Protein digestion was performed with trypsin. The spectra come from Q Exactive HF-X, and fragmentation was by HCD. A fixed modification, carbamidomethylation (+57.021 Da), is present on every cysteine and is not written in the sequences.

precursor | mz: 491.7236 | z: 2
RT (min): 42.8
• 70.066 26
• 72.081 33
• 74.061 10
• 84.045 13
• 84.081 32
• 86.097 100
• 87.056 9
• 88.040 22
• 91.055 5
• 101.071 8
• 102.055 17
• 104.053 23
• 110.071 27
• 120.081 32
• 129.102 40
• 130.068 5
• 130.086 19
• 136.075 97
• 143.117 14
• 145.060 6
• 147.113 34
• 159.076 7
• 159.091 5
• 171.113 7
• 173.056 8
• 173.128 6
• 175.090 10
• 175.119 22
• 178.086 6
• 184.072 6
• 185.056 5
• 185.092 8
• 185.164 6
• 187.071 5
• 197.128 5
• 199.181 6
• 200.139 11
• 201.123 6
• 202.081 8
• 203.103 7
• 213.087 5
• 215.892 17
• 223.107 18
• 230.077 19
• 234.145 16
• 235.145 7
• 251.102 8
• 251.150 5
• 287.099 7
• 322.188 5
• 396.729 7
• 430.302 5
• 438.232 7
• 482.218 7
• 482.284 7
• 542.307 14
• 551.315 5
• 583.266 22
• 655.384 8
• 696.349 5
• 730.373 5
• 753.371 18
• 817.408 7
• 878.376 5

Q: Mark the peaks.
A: 74.06: T immonium; 86.10: L/I immonium; 87.06: a1; 88.04: D immonium; 120.08: F immonium; 175.12: y1; 202.08: a2; 230.08: b2; 287.10: b3; 322.19: y2; 482.22: y3; 583.27: y4; 696.35: y5; 753.37: y6

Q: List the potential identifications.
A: NDGLTCFR
ID confidence: 0.99

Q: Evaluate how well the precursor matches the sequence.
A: The error is -1.2 ppm relative to the theoretical m/z of 491.7242.

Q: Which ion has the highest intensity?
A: m/z 86.097 is L/I immonium: the immonium ion of leucine or isoleucine.